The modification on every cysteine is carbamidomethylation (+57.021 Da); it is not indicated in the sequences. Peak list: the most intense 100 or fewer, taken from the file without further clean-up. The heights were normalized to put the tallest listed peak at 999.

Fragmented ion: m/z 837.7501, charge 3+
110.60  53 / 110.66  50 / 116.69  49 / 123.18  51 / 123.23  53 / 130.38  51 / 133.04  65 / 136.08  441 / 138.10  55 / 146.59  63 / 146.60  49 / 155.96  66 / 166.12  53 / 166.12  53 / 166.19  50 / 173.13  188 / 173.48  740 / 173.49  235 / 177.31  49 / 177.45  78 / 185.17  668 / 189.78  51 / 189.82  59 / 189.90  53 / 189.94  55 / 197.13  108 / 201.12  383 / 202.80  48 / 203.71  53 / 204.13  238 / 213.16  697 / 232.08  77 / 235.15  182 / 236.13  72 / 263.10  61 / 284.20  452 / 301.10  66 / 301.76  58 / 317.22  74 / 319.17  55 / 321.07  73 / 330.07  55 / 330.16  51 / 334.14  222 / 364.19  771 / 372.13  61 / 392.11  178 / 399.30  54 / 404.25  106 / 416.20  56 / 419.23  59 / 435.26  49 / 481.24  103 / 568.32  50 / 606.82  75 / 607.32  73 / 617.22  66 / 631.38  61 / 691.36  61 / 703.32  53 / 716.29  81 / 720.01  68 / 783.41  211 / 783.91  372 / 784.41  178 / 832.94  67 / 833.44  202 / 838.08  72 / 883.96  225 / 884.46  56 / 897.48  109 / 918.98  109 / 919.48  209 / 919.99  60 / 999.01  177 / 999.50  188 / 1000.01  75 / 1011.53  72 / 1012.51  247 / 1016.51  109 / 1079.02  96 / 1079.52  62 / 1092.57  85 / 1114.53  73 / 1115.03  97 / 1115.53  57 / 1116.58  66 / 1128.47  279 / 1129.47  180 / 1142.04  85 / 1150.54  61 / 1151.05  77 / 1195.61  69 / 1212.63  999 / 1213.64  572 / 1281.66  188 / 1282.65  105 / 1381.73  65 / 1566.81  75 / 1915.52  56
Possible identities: {"VLAACCATVGQVGNVNHENISLGK": "99%"}
Mods: only the fixed ones; Elemental formula: C104H175N33O35S2; Monoisotopic mass: 2510.2370 Da; Bond coverage: 14 of 23; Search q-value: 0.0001; Protein match: Large ribosomal subunit protein uL2 (rplB, Q72CH7); Residues: 184-207; Neutral mass: 2510.228 Da; Order taken from the database: V1-L2, A7-T8, G10-V12, G13-V15, H17-E18, N19-I20, G23-K24
Peak labels: 204.13 [y2], 317.22 [y3], 404.25 [y4], 631.38 [y6], 897.48 [y8], 1011.53 [y9], 1281.66 [y12], 783.41 [y15++], 832.94 [y16++], 918.98 [y18++], 999.01 [y19++], 1079.02 [y20++], 1114.53 [y21++], 213.16 [b2], 284.20 [b3], 1092.57 [y10-H2O], 185.17 [a2], 392.11 [ACC internal], 416.20 [LAAC internal], 133.04 [imm(C(cam))], 783.91 [y15++ iso1], 784.41 [y15++ iso2], 919.48 [y18++ iso1], 919.99 [y18++ iso2], 1079.52 [y20++ iso1], 1115.03 [y21++ iso1], 1115.53 [y21++ iso2]

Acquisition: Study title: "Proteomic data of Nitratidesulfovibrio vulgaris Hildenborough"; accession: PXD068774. Species: Nitratidesulfovibrio vulgaris str. Hildenborough. Sample details: strain: Hildenborough DSM 644; material: whole cell pellet; treatment: no sulfamethoxazole; dose: 0 µM; medium: hydrogen, acetate, sulfate; time: day 31, late stationary phase; extract: tryptic digest of crude extract. Proteolytic enzyme: trypsin. Fragmentation was carried out by HCD, with Orbitrap Fusion as the instrument.